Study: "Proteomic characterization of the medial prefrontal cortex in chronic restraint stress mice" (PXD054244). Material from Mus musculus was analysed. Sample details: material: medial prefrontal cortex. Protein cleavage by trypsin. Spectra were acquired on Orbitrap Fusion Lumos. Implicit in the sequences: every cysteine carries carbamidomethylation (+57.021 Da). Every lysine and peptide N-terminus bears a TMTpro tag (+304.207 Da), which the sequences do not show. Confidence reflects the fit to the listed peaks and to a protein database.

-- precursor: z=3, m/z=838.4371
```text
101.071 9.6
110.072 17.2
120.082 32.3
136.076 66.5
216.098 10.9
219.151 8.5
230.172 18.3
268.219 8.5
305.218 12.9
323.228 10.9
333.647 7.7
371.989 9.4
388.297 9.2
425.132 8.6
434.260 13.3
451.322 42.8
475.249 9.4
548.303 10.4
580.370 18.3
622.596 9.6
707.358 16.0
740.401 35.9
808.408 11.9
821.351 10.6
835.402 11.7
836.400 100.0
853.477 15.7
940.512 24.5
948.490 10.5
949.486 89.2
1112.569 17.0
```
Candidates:
1. EEGSELYSQFVSLCEK (prob. 90%)
Modifications: only the fixed ones | Chemical formula: C98[13C]14H175N21[15N]4O37S | Calculated monoisotopic mass: 2512.2653 Da | Backbone bonds with an ion: 10 of 15 | Stretches of unproven order: E2-S4, S8-V11
Peaks accounted for: 451.32 = y1+, 580.37 = y2+, 740.40 = y3+, 853.48 = y4+, 940.51 = y5+, 434.26 = b1+, 707.36 = b4+, 836.40 = b5+, 949.49 = b6+, 1112.57 = b7+, 808.41 = a5+, 216.10 = internal-SQ, 101.07 = imm(Q), 120.08 = imm(F), 136.08 = imm(Y), 305.22 = intact tag